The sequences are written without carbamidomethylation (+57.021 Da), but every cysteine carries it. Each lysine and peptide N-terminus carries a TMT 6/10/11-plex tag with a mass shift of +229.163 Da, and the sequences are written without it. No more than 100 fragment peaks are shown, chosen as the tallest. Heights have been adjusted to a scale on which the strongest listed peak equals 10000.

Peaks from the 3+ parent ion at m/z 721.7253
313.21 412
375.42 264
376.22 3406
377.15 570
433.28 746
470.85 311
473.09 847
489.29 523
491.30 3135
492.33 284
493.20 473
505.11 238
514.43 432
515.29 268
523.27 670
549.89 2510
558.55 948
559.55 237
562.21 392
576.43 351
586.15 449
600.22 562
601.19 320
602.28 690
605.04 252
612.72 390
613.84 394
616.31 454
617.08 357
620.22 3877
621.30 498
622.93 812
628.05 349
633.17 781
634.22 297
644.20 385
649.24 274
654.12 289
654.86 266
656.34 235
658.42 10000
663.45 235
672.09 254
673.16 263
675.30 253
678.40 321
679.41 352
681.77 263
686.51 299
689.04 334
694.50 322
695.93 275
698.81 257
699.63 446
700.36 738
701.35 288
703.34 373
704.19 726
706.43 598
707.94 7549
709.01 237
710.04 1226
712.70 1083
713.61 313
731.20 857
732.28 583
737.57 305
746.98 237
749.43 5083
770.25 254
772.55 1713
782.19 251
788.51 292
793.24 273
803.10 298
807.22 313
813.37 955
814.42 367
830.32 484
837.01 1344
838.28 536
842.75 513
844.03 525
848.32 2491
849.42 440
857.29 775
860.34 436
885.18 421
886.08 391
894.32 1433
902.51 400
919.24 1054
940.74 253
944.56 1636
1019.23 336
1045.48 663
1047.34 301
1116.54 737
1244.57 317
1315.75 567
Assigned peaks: y1 +K (376.22), y2 +D (491.30), y3 +E (620.22), y4 +E (749.43), y5 +V (848.32), y6 +A (919.24), b4 (700.36), b5 +L (813.37), b6 +M (944.56), b7 +T (1045.48), b8 +A (1116.54), b8++ (558.55), b9 +Q (1244.57), b9++ (622.93), b10 +A (1315.75), b10++ (658.42), b11++ +V (707.94), b12++ +E (772.55), b13++ +E (837.01), b14++ +D (894.32), y4-H2O (731.20), b8-H2O++ (549.89), y2-H2O or b6++ (473.09), y1 13C (377.15), y2 13C (492.33), y3 13C (621.30), b4 13C (701.35), b5 13C (814.42), y5 13C (849.42)
Candidate sequences:
  IEEVLMTAQAVEEDK | 0.99
Precursor error: -0.3 ppm | Explained intensity: 66% | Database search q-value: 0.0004 | Source protein: Rho guanine nucleotide exchange factor 12 (ARHGEF12, Q9NZN5) | Organism: Homo sapiens | Measured neutral mass: 2162.154 Da

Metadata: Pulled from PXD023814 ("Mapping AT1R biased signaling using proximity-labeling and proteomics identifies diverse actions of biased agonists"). Organism: Homo sapiens. Sample details: material: cells (streptavidin-enriched proximity-labeled proteins); genotype: doxycycline-inducible AT1R-APEX overexpression; extract: biotin-streptavidin enrichment; method: TMT multiplexed labeling, Orbitrap. The digesting enzyme was trypsin. Fragmentation was done with CID. Low-resolution MS/MS; allow 0.5 m/z on fragment masses.